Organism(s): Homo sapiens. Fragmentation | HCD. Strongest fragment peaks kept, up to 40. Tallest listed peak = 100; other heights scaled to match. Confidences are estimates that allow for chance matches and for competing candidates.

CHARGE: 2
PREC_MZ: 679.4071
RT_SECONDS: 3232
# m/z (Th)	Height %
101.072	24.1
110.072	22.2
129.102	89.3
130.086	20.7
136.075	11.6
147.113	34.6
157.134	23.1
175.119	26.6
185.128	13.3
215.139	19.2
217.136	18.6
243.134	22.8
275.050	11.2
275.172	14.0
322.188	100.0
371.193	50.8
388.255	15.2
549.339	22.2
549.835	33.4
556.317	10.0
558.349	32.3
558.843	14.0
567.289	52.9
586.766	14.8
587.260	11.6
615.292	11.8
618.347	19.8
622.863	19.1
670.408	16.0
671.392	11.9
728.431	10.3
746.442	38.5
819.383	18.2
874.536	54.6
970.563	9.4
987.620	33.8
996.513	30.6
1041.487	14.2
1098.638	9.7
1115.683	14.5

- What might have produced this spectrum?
  1. LEQIKKTELGAK (confident, 99%)

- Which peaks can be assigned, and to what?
  101.072 -> Q immonium | 129.102 -> y1-H2O | 130.086 -> y1-NH3 | 147.113 -> y1 | 215.139 -> a2 | 243.134 -> b2 | 275.172 -> y3 | 371.193 -> b3 | 388.255 -> y4 | 549.339 -> y10-H2O 2+ | 549.835 -> y10-NH3 2+ | 558.349 -> y10 2+ | 618.347 -> y6 | 622.863 -> y11 2+ | 670.408 -> parent-H2O 2+ | 728.431 -> y7-H2O | 746.442 -> y7 | 874.536 -> y8 | 970.563 -> b8 | 987.620 -> y9 | 1115.683 -> y10

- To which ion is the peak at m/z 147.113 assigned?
  m/z 147.113 is identified as y1, representing the last residue (K), charge 1+.

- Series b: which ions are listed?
  b2, b3 and b8.